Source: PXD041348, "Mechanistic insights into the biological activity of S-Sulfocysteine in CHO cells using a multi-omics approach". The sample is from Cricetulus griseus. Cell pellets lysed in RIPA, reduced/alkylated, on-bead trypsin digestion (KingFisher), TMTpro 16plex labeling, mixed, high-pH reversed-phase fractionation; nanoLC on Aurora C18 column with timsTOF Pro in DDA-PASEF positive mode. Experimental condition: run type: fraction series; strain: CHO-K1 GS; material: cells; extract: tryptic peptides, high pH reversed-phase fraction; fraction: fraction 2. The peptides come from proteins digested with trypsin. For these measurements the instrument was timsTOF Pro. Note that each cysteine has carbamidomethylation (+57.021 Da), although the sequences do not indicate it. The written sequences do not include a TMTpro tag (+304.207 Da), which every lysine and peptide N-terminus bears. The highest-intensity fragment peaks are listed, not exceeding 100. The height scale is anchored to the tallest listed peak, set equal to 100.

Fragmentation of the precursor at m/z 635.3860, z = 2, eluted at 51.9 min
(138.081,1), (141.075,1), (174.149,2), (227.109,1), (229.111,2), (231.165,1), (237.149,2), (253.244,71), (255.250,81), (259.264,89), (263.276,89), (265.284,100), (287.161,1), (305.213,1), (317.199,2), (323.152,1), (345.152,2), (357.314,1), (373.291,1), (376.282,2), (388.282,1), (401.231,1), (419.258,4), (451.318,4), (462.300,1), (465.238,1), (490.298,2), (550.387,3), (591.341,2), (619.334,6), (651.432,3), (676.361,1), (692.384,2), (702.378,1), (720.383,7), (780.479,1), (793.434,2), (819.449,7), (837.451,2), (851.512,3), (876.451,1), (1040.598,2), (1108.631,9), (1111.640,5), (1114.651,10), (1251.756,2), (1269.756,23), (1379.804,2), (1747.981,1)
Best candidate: SAGAEVK
Confidence: uncertain, 50%
Also possible: AASGEVK, outside chance, 10%; anything else, uncertain, 40%
More than one sequence is compatible with the scan.
Measured neutral mass: 1268.757 Da
Peak labels for the leading candidate: 451.318 [y1] | 550.387 [y2] | 591.341 [b4] | 720.383 [b5] | 819.449 [b6] | 702.378 [b5-H2O] | 692.384 [a5] | 1269.756 [precursor] | 305.213 [tag ion]